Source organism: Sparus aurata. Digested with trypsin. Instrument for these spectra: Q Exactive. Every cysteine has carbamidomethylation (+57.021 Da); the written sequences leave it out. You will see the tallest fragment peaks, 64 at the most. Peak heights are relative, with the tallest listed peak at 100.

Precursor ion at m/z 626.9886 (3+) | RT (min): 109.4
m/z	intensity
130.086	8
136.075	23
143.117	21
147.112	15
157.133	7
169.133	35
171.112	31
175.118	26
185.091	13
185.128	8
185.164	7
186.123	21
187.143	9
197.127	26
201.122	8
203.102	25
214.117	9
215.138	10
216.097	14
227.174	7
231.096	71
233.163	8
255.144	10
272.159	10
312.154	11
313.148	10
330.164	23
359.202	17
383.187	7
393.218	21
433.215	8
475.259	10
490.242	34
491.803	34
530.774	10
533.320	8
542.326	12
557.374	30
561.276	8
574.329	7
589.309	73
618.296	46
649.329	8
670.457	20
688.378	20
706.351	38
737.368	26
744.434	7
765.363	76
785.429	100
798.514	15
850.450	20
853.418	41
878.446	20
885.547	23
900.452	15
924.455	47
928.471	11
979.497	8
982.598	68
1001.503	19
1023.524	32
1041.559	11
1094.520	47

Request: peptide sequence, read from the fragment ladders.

Precursor record: m/z 626.9886 | charge 3+ | neutral mass 1877.944 Da.

Beginning at water plus a proton (19.018), read the y ions from the C-terminus:
y1 175.118: +156.100 = R
y3 359.202: +184.084 = a gap, perhaps P + S
y4 490.242: +131.040 = M
y5 589.309: +99.067 = V
y6 688.378: +99.069 = V
y7 785.429: +97.051 = P
y8 900.452: +115.023 = D
y9 1001.503: +101.051 = T
From the last y ion up to MH+: 877.45 = a gap, left open

b ladder as read from the N-terminus, with a proton (1.007) as the base:
b ion 433.215: +432.208 = a gap, left open
b ion 561.276: +128.061 = Q
b ion 618.296: +57.020 = G
b ion 765.363: +147.067 = F
b ion 878.446: +113.083 = L/I
b ion 979.497: +101.051 = T
b ion 1094.520: +115.023 = D

Result: (432.208 Da)QGFLTDPVVM(184.084 Da)R, incomplete where a mass is shown. Read L as L or I.

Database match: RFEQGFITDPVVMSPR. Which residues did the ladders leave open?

The gap of 432.208 is RFE, calculated 432.212.
The gap of 184.084 is SP, calculated 184.085.
Its calculated mass is 1877.946 Da, and the precursor gives 1877.944.

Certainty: near certain, 99%
Annotation: 175.118 y1 | 359.202 y3 | 490.242 y4 | 589.309 y5 | 688.378 y6 | 785.429 y7 | 393.218 y7^2 | 900.452 y8 | 1001.503 y9 | 433.215 b3 | 561.276 b4 | 618.296 b5 | 765.363 b6 | 383.187 b6^2 | 878.446 b7 | 979.497 b8 | 1094.520 b9 | 255.144 y2-17 | 853.418 y15-17^2 | 737.368 a6 | 850.450 a7 | 169.133 internal PV-28 | 185.091 internal SP | 187.143 internal IT-28 | 197.127 internal PV | 215.138 internal IT | 312.154 internal DPV | 330.164 internal ITD